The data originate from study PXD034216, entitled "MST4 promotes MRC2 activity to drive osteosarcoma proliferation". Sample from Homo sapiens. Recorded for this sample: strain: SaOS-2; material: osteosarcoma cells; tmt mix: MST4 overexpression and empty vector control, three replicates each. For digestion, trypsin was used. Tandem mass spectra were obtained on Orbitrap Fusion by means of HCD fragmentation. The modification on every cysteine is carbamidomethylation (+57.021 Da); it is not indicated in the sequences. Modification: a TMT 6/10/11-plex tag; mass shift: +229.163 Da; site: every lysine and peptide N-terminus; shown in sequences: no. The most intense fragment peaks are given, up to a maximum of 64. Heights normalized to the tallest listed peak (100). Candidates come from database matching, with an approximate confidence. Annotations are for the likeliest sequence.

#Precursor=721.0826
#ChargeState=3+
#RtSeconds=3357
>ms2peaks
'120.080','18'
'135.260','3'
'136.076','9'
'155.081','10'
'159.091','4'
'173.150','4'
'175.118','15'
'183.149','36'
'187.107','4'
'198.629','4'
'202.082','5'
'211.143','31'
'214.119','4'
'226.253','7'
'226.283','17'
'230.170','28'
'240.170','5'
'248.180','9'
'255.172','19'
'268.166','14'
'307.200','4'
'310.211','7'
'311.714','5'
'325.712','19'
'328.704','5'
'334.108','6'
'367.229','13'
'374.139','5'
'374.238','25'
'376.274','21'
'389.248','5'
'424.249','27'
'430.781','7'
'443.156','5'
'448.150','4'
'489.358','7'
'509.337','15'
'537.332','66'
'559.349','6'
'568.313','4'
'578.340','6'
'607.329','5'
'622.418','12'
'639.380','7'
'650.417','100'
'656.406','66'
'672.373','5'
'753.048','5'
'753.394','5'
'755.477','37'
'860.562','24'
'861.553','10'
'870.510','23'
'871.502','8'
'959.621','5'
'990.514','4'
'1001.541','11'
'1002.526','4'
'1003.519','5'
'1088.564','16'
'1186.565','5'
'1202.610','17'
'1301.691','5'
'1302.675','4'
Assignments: 175.12 is y1 +R; 389.25 is y3 +LT; 559.35 is y5 +GI; 656.41 is y6 +P; 328.70 is y6^2; 755.48 is y7 +V; 870.51 is y8 +D; 1001.54 is y9 +M; 1088.56 is y10 +S; 1202.61 is y11 +N; 1301.69 is y12 +V; 367.23 is b1 +H; 424.25 is b2 +G; 537.33 is b3 +L; 650.42 is b4 +I; 325.71 is b4^2; 374.24 is b5^2 +P; 860.56 is b6 +L; 430.78 is b6^2; 959.62 is b7 +V; 639.38 is y6-NH3; 509.34 is a3; 622.42 is a4; 155.08 is int. PG; 183.15 is int. IP-CO; 202.08 is int. NS; 211.14 is int. IP; 214.12 is int. VN; 268.17 is int. PGI; 310.21 is int. PLV; 334.11 is int. SMD; 448.15 is int. NSMD; 230.17 is intact tag
Likeliest peptide: HGLIPLVNSMDVPGILTR
Confidence in the match: near certain
Chemical formula: C94[13C]4H166N25[15N]O26S
Precursor mass error: -1.5 ppm
Explained intensity: 75%
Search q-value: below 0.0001
Protein: Glutamyl-tRNA(Gln) amidotransferase subunit A, mitochondrial (QRSL1, Q9H0R6)
Organism: Homo sapiens
Order not shown by the fragments: G14-I15, L16-T17